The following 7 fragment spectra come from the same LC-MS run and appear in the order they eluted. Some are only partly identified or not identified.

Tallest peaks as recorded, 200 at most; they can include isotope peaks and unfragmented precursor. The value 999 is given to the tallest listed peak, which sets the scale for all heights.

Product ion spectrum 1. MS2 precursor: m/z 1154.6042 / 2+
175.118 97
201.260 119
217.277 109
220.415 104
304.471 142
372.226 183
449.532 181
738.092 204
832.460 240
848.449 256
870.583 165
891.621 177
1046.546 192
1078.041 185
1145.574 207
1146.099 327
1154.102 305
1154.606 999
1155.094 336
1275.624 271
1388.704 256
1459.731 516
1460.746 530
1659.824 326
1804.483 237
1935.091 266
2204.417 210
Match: DKKEFTVAINDDVTNLSLER picked at isotope +1
Confidence: fairly confident
Observed mass: 2307.194 Da (M+1 peak)
Fragment annotation:
y1 175.118
y7 832.460
y9 1046.546
y11 1275.624
y12 1388.704
y13 1459.731
y15 1659.824
b3 372.226
b7 848.449
precursor-NH3^2+ 1145.574
y13 13C 1460.746

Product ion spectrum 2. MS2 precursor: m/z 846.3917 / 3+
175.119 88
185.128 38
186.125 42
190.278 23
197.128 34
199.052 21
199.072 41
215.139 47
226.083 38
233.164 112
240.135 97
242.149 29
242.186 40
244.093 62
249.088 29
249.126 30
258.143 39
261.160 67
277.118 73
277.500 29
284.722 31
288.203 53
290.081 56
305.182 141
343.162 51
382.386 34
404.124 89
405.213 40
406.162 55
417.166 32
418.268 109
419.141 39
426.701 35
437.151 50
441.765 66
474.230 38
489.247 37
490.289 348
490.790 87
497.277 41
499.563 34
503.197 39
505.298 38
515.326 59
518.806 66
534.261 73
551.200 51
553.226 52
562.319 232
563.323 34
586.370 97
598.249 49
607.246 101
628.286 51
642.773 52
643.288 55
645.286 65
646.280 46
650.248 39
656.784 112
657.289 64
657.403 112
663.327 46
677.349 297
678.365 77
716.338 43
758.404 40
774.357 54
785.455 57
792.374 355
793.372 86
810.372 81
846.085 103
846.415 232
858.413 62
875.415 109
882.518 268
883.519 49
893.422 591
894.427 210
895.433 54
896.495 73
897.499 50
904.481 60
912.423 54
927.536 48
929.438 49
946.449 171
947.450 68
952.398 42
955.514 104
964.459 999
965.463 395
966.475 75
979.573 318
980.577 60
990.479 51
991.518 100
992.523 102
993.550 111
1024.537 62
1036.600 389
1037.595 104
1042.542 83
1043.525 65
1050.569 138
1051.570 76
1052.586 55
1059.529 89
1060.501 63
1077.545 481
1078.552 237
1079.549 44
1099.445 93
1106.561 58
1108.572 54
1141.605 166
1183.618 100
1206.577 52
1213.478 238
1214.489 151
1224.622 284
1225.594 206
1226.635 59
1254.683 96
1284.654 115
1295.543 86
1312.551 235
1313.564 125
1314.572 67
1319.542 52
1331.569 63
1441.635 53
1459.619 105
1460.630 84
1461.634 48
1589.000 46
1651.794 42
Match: EKFEEFC(cam)ENVFIATDDGSLGTK picked at isotope +1
Confidence: confident
Observed mass: 2536.153 Da (M+1 peak)
Fragment annotation:
y3 305.182
y4 418.268
y5 505.298
y6 562.319
y7 677.349
y8 792.374
y9 893.422
y10 964.459
y11 1077.545
y12 1224.622
b2 258.143
b3 405.213
b4 534.261
b6 810.372
b8 1099.445
b9 1213.478
b9^2+ 607.246
b10 1312.551
b10^2+ 656.784
b11 1459.619
y8-H2O 774.357
y9-H2O 875.415
y10-H2O 946.449
y11-H2O 1059.529
b2-H2O 240.135
b5-H2O 645.286
b5-NH3 646.280
b7-H2O 952.398
int(IA) 185.128
int(EN-H2O) 226.083
int(FI-CO) 233.164
int(EN) 244.093
int(FE-CO) 249.126
int(FI) 261.160
int(FE) 277.118
int(C(cam)E) 290.081
int(ENV) 343.162
int(C(cam)EN) 404.124
int(FEE) 406.162
int(EFC(cam)-H2O) 419.141
int(EFC(cam)) 437.151
y6 13C 563.323
b10^2+ 13C 657.289
y8 13C 793.372
y9 13C 894.427
y9 13C2 895.433
y10-H2O 13C 947.450
y10 13C 965.463
y10 13C2 966.475
y11 13C 1078.552
y11 13C2 1079.549
b9 13C 1214.489
b10 13C 1313.564
b10 13C2 1314.572
b11 13C 1460.630
b11 13C2 1461.634

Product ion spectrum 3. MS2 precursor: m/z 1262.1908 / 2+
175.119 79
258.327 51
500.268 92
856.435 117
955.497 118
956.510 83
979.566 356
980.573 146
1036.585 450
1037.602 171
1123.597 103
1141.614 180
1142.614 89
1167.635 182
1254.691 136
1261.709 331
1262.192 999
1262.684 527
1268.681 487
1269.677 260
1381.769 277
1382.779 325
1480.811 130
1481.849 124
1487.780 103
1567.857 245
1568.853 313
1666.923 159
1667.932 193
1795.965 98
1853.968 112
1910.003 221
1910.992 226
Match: LKEELGGEVSVITMGPPQAAQVIR picked at isotope +1
Confidence: confident
Observed mass: 2522.367 Da (M+1 peak)
Fragment annotation:
y1 175.119
y9 979.566
y10 1036.585
y11 1167.635
y12 1268.681
y13 1381.769
y14 1480.811
y15 1567.857
y16 1666.923
y17 1795.965
y19 1910.003
b4 500.268
b8 856.435
b9 955.497
b11 1141.614
b12 1254.691
b11-H2O 1123.597
y9 13C 980.573
b11 13C 1142.614
y12 13C 1269.677
y13 13C 1382.779
y15 13C 1568.853
y16 13C 1667.932
y19 13C 1910.992

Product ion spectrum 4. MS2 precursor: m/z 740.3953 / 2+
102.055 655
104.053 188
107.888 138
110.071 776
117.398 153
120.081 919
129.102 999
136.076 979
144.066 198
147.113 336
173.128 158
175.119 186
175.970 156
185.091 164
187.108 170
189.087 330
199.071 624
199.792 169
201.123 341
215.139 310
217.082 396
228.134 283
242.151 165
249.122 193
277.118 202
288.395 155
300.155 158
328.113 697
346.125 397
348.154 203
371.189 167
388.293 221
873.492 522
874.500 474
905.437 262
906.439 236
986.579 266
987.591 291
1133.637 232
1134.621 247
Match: DTEFLDALADKIK picked at isotope +1
Confidence: confident
Observed mass: 1478.776 Da (M+1 peak)
Fragment annotation:
y1 147.113
y3 388.293
y8 873.492
y9 986.579
y10 1133.637
b2 217.082
b3 346.125
b8 905.437
y1-H2O 129.102
b2-H2O 199.071
b3-H2O 328.113
a2 189.087
int(EF-CO) 249.122
int(EF) 277.118
int(LDA) 300.155
imm(E) 102.055
imm(F) 120.081
y8 13C 874.500
b8 13C 906.439
y9 13C 987.591

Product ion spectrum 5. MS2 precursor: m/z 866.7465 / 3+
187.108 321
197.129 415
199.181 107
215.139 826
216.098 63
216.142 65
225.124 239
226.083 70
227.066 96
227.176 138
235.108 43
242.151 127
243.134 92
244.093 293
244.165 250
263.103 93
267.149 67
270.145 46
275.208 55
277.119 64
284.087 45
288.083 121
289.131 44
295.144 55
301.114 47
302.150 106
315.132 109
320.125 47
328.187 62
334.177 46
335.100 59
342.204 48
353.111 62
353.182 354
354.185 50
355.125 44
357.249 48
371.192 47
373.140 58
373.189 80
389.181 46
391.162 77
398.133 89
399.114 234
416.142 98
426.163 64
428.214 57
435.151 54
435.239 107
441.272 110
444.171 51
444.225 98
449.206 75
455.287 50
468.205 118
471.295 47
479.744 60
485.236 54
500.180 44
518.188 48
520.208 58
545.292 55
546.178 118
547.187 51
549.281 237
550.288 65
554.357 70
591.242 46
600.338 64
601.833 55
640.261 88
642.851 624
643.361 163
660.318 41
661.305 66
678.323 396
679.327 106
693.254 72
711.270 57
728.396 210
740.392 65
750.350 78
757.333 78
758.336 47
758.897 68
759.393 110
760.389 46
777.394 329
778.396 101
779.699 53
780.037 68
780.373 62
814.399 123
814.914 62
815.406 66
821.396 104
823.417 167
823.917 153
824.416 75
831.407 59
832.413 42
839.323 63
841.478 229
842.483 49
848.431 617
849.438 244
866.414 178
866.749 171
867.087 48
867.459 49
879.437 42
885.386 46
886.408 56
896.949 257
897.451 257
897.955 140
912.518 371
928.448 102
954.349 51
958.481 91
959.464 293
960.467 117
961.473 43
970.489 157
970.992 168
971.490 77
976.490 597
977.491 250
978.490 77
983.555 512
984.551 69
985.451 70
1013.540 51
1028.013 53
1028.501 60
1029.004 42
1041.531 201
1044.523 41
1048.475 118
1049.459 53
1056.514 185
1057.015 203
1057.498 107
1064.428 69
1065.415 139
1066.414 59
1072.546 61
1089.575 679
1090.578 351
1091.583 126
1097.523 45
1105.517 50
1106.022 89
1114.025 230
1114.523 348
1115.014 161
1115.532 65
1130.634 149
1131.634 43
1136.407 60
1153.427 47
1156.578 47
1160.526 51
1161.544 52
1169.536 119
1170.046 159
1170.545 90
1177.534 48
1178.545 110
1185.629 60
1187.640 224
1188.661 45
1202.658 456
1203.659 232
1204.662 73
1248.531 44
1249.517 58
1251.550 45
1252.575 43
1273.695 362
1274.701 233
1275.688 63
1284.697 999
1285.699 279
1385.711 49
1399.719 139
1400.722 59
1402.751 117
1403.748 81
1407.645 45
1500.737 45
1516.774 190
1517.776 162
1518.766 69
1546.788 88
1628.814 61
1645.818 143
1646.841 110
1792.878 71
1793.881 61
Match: EIQDGDFFENEALLQAVENC(cam)KK picked at isotope +1
Confidence: confident
Observed mass: 2597.218 Da (M+1 peak)
Fragment annotation:
y2 275.208
y3 435.239
y4 549.281
y5 678.323
y6 777.394
y7 848.431
y8 976.490
y9 1089.575
y9^2+ 545.292
y10 1202.658
y10^2+ 601.833
y11 1273.695
y12 1402.751
y13 1516.774
y13^2+ 758.897
y14 1645.818
y14^2+ 823.417
y15 1792.878
y15^2+ 896.949
y16^2+ 970.489
y17^2+ 1028.013
y18^2+ 1056.514
y19^2+ 1114.025
b2 243.134
b3 371.192
y5-H2O 660.318
y5-NH3 661.305
y6-H2O 759.393
y7-NH3 831.407
y8-H2O 958.481
y8-NH3 959.464
y8-H2O^2+ 479.744
y9-NH3 1072.546
y10-NH3 1185.629
y12-NH3 1385.711
y14-NH3 1628.814
y14-H2O^2+ 814.399
y14-NH3^2+ 814.914
y19-NH3^2+ 1105.517
y20-NH3^2+ 1169.536
b2-H2O 225.124
b3-H2O 353.182
b4-H2O 468.205
b6-H2O 640.261
b9-NH3 1064.428
a2 215.139
precursor^3+ 866.414
int(LL-CO) 199.181
int(QD-CO) 216.098
int(LL) 227.176
int(DF-CO) 235.108
int(IQ) 242.151
int(QD) 244.093
int(DF) 263.103
int(FF-CO) 267.149
int(FE) 277.119
int(DGD) 288.083
int(C(cam)K) 289.131
int(FF) 295.144
int(QDG) 301.114
int(NEA) 315.132
int(GDF) 320.125
int(FEN) 391.162
int(QDGD) 416.142
int(NEAL) 428.214
int(DGDF) 435.151
int(ENEA) 444.171
int(FENE) 520.208
a2 13C 216.142
b3-H2O 13C 354.185
y4 13C 550.288
y5 13C 679.327
y6 13C 778.396
y14^2+ 13C 823.917
y14^2+ 13C2 824.416
y7-NH3 13C 832.413
y7 13C 849.438
precursor^3+ 13C 866.749
precursor^3+ 13C2 867.087
y15^2+ 13C 897.451
y15^2+ 13C2 897.955
y8-NH3 13C 960.467
y8-NH3 13C2 961.473
y16^2+ 13C 970.992
y16^2+ 13C2 971.490
y8 13C 977.491
y8 13C2 978.490
y18^2+ 13C 1057.015
y9 13C 1090.578
y9 13C2 1091.583
y19-NH3^2+ 13C 1106.022
y19^2+ 13C 1114.523
y20-NH3^2+ 13C 1170.046
y20-NH3^2+ 13C2 1170.545
y10 13C 1203.659
y10 13C2 1204.662
y11 13C 1274.701
y12 13C 1403.748
y13 13C 1517.776
y15 13C 1793.881

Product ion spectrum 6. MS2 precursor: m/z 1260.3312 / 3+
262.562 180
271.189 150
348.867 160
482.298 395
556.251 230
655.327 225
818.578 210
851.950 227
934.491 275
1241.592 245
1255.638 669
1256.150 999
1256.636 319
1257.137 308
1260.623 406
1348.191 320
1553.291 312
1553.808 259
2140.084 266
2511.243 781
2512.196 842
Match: VITEETPTLVAIPTTAGTGSEATQFTIITDTKNDIK picked at isotope +2
Confidence: doubtful
Not ruled out: VITEETPTLVAIPTTAGTGSEATQ(deam)FTIITDTKNDIK picked at isotope +1 (doubtful); VITEETPTLVAIPTTAGTGSEATQFTIITDTKN(deam)DIK picked at isotope +1 (doubtful)
The extra dalton could be deamidation or an isotope peak.
Observed mass: 3777.972 Da (M+2 peak)
Fragment annotation (top candidate):
y8 934.491
y24^2+ 1255.638
b22 2140.084
b6-H2O 655.327
int(PTLVA) 482.298
y24^2+ 13C 1256.150

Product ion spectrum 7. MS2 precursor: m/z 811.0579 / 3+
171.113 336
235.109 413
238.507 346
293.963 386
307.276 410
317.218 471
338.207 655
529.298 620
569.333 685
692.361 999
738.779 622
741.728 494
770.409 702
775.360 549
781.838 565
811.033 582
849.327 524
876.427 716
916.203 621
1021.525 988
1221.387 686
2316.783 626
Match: DFLEQQLDC(cam)IFTDIYPDAVK picked at isotope +1
Confidence: tentative
Observed mass: 2430.152 Da (M+1 peak)
Fragment annotation:
y3 317.218
y5 529.298
y6 692.361
y9 1021.525
a2 235.109

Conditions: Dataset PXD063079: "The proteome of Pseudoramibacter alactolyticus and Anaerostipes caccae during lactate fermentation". Organisms in this study: Anaerostipes caccae and Pseudoramibacter alactolyticus. Sample details: material: cells; time: mid-exponential phase. Protein digestion was performed with trypsin. Instrument: Q Exactive; fragmentation: HCD.